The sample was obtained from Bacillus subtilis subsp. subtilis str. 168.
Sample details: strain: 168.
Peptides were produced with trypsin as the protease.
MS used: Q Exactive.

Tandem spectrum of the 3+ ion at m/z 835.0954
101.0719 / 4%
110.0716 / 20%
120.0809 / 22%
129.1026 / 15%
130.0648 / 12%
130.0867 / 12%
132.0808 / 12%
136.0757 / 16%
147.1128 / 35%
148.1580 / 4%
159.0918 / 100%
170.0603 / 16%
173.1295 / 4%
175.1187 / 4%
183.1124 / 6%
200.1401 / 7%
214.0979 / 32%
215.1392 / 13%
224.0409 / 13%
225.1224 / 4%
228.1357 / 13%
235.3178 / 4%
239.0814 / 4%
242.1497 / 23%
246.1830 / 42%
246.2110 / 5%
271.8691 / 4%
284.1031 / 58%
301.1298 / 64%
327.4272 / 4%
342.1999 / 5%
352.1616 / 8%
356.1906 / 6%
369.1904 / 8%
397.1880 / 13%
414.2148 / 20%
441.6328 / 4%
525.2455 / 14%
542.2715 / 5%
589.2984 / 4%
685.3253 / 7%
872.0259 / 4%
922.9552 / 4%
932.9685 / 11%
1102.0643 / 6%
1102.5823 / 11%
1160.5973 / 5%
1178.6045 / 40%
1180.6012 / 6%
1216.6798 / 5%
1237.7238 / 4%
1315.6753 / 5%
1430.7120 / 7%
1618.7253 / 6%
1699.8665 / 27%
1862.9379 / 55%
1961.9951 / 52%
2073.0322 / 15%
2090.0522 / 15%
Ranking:
1) WNLQVYGLVDHPMLLSFEDVK - 99%
Modified residues: none | Formula: C117H175N27O32S | Calculated monoisotopic mass: 2502.2617 Da | Error: +1.1 ppm | Intensity explained: 77% | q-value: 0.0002 | Protein: Uncharacterized oxidoreductase YuiH (yuiH, O32103) | Protein positions: 42-62 | Measured neutral mass: 2502.264 Da
Ions assigned: 101.07 [imm(Q)]; 110.07 [imm(H)]; 120.08 [imm(F)]; 129.10 [y1-H2O]; 130.09 [y1-NH3]; 136.08 [imm(Y)]; 147.11 [y1]; 159.09 [imm(W)]; 200.14 [int. NL-CO]; 228.14 [int. NL]; 242.15 [int. LQ]; 246.18 [y2]; 284.10 [b2-NH3]; 301.13 [b2]; 352.16 [int. VDH]; 356.19 [int. NLQ]; 397.19 [b3-NH3]; 414.21 [b3]; 525.25 [b4-NH3]; 542.27 [b4]; 922.96 [y16-H2O++]; 1102.06 [y19++]; 1160.60 [y10-H2O]; 1178.60 [y10]; 1315.68 [y11]; 1430.71 [y12]; 1699.87 [y15]; 1862.94 [y16]; 1962.00 [y17]; 2073.03 [y18-NH3]; 2090.05 [y18]